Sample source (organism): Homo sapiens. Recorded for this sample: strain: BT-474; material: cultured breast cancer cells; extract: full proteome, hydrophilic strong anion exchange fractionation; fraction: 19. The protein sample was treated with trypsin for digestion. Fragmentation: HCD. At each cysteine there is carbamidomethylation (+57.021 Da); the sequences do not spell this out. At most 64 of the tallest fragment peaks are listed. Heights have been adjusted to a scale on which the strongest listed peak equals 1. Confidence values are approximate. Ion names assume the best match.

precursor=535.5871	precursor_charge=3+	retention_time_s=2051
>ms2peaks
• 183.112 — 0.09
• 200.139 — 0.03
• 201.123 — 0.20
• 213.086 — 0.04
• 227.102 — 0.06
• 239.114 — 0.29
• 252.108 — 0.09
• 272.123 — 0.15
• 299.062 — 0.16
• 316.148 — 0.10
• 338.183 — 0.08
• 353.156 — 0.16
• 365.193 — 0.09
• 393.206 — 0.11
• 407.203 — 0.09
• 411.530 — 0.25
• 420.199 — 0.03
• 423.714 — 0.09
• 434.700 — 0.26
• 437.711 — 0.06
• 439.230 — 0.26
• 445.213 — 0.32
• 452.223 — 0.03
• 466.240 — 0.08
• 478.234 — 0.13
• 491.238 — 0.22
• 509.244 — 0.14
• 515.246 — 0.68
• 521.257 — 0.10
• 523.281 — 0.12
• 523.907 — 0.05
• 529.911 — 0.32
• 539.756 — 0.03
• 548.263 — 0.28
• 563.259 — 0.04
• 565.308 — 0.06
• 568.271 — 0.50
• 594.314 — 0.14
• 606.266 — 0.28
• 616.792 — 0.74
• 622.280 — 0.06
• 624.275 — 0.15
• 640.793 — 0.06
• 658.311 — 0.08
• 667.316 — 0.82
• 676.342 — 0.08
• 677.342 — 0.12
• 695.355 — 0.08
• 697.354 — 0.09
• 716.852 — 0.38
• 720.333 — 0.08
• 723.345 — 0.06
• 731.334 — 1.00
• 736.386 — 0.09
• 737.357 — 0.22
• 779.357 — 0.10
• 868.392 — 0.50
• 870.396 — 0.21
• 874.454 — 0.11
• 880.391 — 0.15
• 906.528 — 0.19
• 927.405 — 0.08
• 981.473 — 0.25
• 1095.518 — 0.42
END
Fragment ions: {"338.183": "y2 +YR", "439.230": "y3 +T", "568.271": "y4 +E", "731.334": "y5 +Y", "868.392": "y6 +H", "434.700": "y6++", "981.473": "y7 +I", "491.238": "y7++", "1095.518": "y8 +N", "548.263": "y8++", "616.792": "y9++ +H", "411.530": "y9+++", "667.316": "y10++ +T", "445.213": "y10+++", "716.852": "y11++ +V", "478.234": "y11+++", "272.123": "b2 +[Carbamyl]-EV", "624.275": "b5 +THN", "737.357": "b6 +I", "437.711": "b7++ +H", "539.756": "y8-NH3++", "658.311": "y10-H2O++", "606.266": "b5-H2O", "720.333": "b6-NH3", "529.911": "parent-NH3+++", "183.112": "int. VT-H2O", "201.123": "int. VT", "239.114": "int. TH", "252.108": "int. HN", "353.156": "int. THN", "365.193": "int. HNI", "452.223": "int. VTHN", "466.240": "int. THNI"}
Putative IDs:
  [Carbamyl]-EVTHNIHYETYR | 99%
Mods: carbamylation on the N-terminus
Monoisotopic mass: 1603.7379 Da
Precursor error: +1.0 ppm
Protein: Neuronal-specific septin-3 (SEPTIN3, Q9UH03)
Measured neutral mass: 1603.739 Da
Order not fixed by the main ion series: Y11-R12